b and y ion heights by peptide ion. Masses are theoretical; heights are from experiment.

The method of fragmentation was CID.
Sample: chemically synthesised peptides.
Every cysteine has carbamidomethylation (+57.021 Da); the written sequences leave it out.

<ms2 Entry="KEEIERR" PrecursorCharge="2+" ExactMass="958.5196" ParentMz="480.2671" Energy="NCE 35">
<Mz>175.119 258.145 287.177 315.161 331.220 351.698 387.187 393.211 416.220 460.263 500.271 573.347 629.314 702.389 785.415 831.432</Mz>
<RelativeIntensity>65.4 7.7 7.7 3.8 100.0 86.5 11.5 5.8 36.5 17.3 3.8 23.1 73.1 17.3 46.1 5.8</RelativeIntensity>
<ann>"y1" "b2" "y4++" "b5++" "y2" "y5++" "b3" "b6++" "y6++" "y3" "b4" "y4" "b5" "y5" "b6" "y6"</ann>
</ms2>

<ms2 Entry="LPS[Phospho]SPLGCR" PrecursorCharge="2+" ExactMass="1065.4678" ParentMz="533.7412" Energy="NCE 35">
<Mz>175.119 211.144 301.658 335.150 345.174 378.142 392.171 428.673 465.174 477.199 505.255 562.227 602.308 675.311 689.340 856.338</Mz>
<RelativeIntensity>4.0 11.0 10.0 4.0 1.0 9.0 13.0 36.0 4.0 100.0 15.0 1.0 29.0 4.0 13.0 11.0</RelativeIntensity>
<ann>"y1" "b2" "y5++" "y2" "y6++" "b3" "y3" "y7++" "b4" "y8++" "y4" "b5" "y5" "b6" "y6" "y7"</ann>
</ms2>

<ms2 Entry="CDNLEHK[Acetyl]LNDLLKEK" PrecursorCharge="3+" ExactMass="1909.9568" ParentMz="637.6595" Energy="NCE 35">
<Mz>202.629 259.171 276.155 315.713 373.226 385.150 390.108 404.250 430.248 470.203 486.790 503.192 517.334 526.745 571.843 583.767 630.419 632.234 640.372 641.280 697.822 704.893 745.445 754.364 761.435 769.293 818.457 859.488 875.970 882.933 939.399 972.572 1052.483 1142.678 1279.737 1281.553 1394.637 1507.721</Mz>
<RelativeIntensity>2.0 7.0 26.0 3.0 8.0 4.0 10.0 10.0 9.0 28.0 16.0 9.0 33.0 10.0 47.0 10.0 32.0 10.0 2.0 1.0 37.0 30.0 28.0 6.0 39.0 14.0 100.0 43.0 24.0 40.0 14.0 20.0 7.0 6.0 2.0 4.0 2.0 2.0</RelativeIntensity>
<ann>"y3++" "y4++" "y2" "y5++" "y6++" "b6++" "b3" "y3" "y7++" "b7++" "y8++" "b4" "y4" "b8++" "y9++" "b9++" "y5" "b5" "y10++" "b10++" "b11++" "y11++" "y6" "b12++" "y12++" "b6" "y13++" "y7" "y14++" "b14++" "b7" "y8" "b8" "y9" "y10" "b10" "b11" "b12"</ann>
</ms2>

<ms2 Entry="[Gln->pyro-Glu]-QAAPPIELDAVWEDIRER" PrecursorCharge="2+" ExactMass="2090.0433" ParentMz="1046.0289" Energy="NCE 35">
<Mz>304.162 351.166 448.219 460.263 561.303 573.347 587.304 644.818 688.374 690.346 701.360 765.881 803.430 817.416 822.423 870.949 918.457 919.476 954.994 958.973 989.494 990.513 1003.496 1088.562 1102.564 1173.601 1274.642 1288.628 1401.712 1403.684 1530.755 1740.891 1787.896 1916.939</Mz>
<RelativeIntensity>2.0 6.0 2.0 2.0 11.0 76.0 100.0 4.0 20.0 13.0 46.0 7.0 5.0 8.0 1.0 6.0 4.0 87.0 18.0 1.0 10.0 6.0 15.0 5.0 5.0 45.0 4.0 5.0 4.0 2.0 2.0 1.0 3.0 8.0</RelativeIntensity>
<ann>"y2" "b4" "b5" "y3" "b6" "y4" "y9++" "y10++" "y5" "b7" "y11++" "y12++" "b8" "y6" "y13++" "y14++" "b9" "y15++" "y16++" "b17++" "b10" "y17++" "y7" "b11" "y8" "y9" "b12" "y10" "y11" "b13" "y12" "y14" "b16" "b17"</ann>
</ms2>

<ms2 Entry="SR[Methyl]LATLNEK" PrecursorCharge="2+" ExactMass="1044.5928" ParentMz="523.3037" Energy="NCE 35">
<Mz>258.156 276.155 302.669 328.708 338.187 371.240 385.730 390.198 394.729 442.277 450.251 479.788 503.282 543.325 604.330 656.409 675.367 770.452 788.451 899.495</Mz>
<RelativeIntensity>36.0 14.0 3.0 3.0 3.0 6.0 3.0 21.0 1.0 24.0 22.0 2.0 9.0 24.0 13.0 69.0 11.0 90.0 19.0 100.0</RelativeIntensity>
<ann>"b2" "y2" "y5++" "b6++" "y6++" "b3" "b7++" "y3" "y7++" "b4" "b8++" "y8++" "y4" "b5" "y5" "b6" "y6" "b7" "y7" "b8"</ann>
</ms2>

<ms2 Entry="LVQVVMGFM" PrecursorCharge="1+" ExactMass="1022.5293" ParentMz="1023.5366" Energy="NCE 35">
<Mz>341.218 440.287 485.189 539.355 584.257 670.396 683.326 727.417 811.384 874.486</Mz>
<RelativeIntensity>2.0 7.0 2.0 13.0 3.0 24.0 3.0 29.0 5.0 100.0</RelativeIntensity>
<ann>"b3" "b4" "y4" "b5" "y5" "b6" "y6" "b7" "y7" "b8"</ann>
</ms2>

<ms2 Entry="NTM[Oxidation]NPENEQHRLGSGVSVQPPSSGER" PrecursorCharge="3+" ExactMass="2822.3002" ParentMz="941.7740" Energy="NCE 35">
<Mz>316.654 363.133 365.180 477.176 478.743 535.247 574.229 600.304 632.300 643.820 672.331 684.292 703.272 728.873 729.353 740.833 769.344 806.924 812.860 817.315 841.371 857.411 875.453 890.905 934.421 956.480 983.955 1004.004 1043.512 1047.985 1061.025 1074.416 1125.547 1142.580 1174.073 1188.553 1199.601 1211.475 1231.094 1232.069 1286.634 1304.612 1325.102 1343.655 1456.739</Mz>
<RelativeIntensity>1.0 3.0 2.0 3.0 3.0 3.0 1.0 1.0 6.0 2.0 1.0 9.0 6.0 6.0 100.0 9.0 12.0 15.0 5.0 2.0 7.0 22.0 12.0 25.0 1.0 10.0 14.0 13.0 24.0 74.0 21.0 1.0 5.0 5.0 96.0 2.0 5.0 5.0 34.0 10.0 4.0 8.0 11.0 7.0 5.0</RelativeIntensity>
<ann>"y6++" "b3" "y7++" "b4" "y9++" "y5" "b5" "y12++" "y6" "y13++" "y14++" "b11++" "b6" "y15++" "y7" "b12++" "b13++" "y16++" "b14++" "b7" "b15++" "y8" "y17++" "b16++" "b17++" "y9" "b18++" "y19++" "y10" "b19++" "y20++" "b9" "y21++" "y11" "y22++" "b22++" "y12" "b10" "y23++" "b23++" "y13" "y24++" "b25++" "y14" "y15"</ann>
</ms2>

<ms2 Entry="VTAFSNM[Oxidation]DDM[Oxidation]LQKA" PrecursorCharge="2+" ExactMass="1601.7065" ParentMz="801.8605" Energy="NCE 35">
<Mz>272.160 346.208 419.229 459.293 506.261 549.234 592.750 606.328 620.304 666.284 701.802 721.355 752.326 757.337 767.339 836.382 882.366 983.417 997.393 1097.460 1144.429 1184.492 1257.513 1331.561 1385.571 1402.598</Mz>
<RelativeIntensity>2.0 10.0 10.0 19.0 5.0 6.0 17.0 26.0 12.0 90.0 88.0 27.0 27.0 14.0 13.0 29.0 14.0 31.0 18.0 53.0 21.0 97.0 27.0 19.0 100.0 8.0</RelativeIntensity>
<ann>"b3" "y3" "b4" "y4" "b5" "y9++" "y10++" "y5" "b6" "y11++" "y12++" "y6" "y13++" "b13++" "b7" "y7" "b8" "y8" "b9" "y9" "b10" "y10" "b11" "y11" "b12" "y12"</ann>
</ms2>

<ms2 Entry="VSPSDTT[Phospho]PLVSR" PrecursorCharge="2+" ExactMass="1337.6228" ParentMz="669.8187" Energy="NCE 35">
<Mz>262.151 361.219 427.213 484.726 486.219 528.242 571.356 576.768 587.267 620.284 752.370 853.418 1077.486 1152.530</Mz>
<RelativeIntensity>2.0 1.0 2.0 2.0 1.0 3.0 10.0 100.0 2.0 9.0 2.0 3.0 1.0 2.0</RelativeIntensity>
<ann>"y2" "y3" "y7++" "y8++" "b5" "y9++" "y5" "y10++" "b6" "y11++" "y6" "y7" "b10" "y10"</ann>
</ms2>

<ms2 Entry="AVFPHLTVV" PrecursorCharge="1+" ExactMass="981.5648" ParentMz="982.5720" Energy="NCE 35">
<Mz>431.286 552.293 568.345 665.377 766.425 812.466 865.493</Mz>
<RelativeIntensity>4.0 8.0 6.0 100.0 40.0 18.0 90.0</RelativeIntensity>
<ann>"y4" "b5" "y5" "b6" "b7" "y7" "b8"</ann>
</ms2>

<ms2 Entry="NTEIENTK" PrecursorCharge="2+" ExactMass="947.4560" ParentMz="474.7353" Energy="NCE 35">
<Mz>147.113 216.098 246.127 248.160 302.669 345.140 362.203 417.714 458.225 491.246 587.267 604.330 701.310 733.373 802.358 834.420</Mz>
<RelativeIntensity>2.0 59.0 1.0 5.0 2.0 19.0 11.0 25.0 34.0 33.0 7.0 68.0 3.0 100.0 3.0 2.0</RelativeIntensity>
<ann>"y1" "b2" "y4++" "y2" "y5++" "b3" "y3" "y7++" "b4" "y4" "b5" "y5" "b6" "y6" "b7" "y7"</ann>
</ms2>